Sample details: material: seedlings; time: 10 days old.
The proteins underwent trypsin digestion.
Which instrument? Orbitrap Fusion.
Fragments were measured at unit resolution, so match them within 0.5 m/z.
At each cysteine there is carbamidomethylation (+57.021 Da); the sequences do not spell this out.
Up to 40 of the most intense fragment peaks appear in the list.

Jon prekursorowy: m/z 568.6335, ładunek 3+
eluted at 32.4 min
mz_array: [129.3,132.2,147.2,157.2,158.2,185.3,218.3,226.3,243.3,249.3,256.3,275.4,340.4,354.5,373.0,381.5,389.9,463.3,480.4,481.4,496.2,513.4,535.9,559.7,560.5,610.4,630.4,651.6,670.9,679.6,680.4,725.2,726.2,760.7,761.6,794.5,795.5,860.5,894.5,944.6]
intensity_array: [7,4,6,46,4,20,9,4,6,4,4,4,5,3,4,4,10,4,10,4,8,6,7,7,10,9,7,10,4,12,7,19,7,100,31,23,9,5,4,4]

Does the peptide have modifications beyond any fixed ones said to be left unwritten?
No, nothing to report.

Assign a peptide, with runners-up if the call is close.
AIAFDEIDKAPEEKK, probability 0.99

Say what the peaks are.
760.7 [y13^2+]; 157.2 [a2]; 185.3 [b2]; 725.2 [y12^2+]; 651.6 [y11^2+]; 630.4 [y5]; 147.2 [y1]; 275.4 [y2]; 944.6 [y8]; 256.3 [b3]